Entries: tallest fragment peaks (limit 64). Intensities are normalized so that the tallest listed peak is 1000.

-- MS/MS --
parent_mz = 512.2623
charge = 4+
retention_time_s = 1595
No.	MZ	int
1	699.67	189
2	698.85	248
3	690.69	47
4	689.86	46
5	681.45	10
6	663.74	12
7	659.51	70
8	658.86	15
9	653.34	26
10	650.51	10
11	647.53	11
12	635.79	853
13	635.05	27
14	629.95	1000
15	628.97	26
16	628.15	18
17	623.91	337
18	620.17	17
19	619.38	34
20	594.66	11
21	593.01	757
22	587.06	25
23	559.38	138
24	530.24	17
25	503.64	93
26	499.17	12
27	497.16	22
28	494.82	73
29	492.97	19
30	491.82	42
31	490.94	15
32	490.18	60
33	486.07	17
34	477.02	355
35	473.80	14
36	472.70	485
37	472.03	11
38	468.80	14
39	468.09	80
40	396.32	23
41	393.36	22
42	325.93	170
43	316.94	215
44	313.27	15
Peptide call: AAQTSDSEKIHLDEKAFR
Conf.: firm
Mods: none
Formula: C87H140N26O31
Calculated mass: 2045.0178 Da
Error: +1.1 ppm
Matched intensity: 39%
Bonds covered: 6 of 17
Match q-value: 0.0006
From protein: Transaldolase (Taldo1, Q93092)
Protein positions: 278-295
Measured neutral mass: 2045.020 Da
Identified fragments:
y5^2+	325.93
y3	393.36
y14^3+	559.38
y15^3+	593.01
y10^2+	628.97
y16^3+	635.79
b13^2+	698.85

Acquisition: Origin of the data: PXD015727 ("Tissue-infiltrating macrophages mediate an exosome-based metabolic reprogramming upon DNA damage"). Sample from Mus musculus. Sample details: run type: fraction series; material: bone marrow-derived macrophage conditioned medium; medium: serum-free medium; time: 24 hours culture; extract: SDS-PAGE gel slices, in-gel trypsin digest. Digest: trypsin. Data were collected on LTQ Orbitrap. Expect fragment mass errors of up to 0.5 m/z.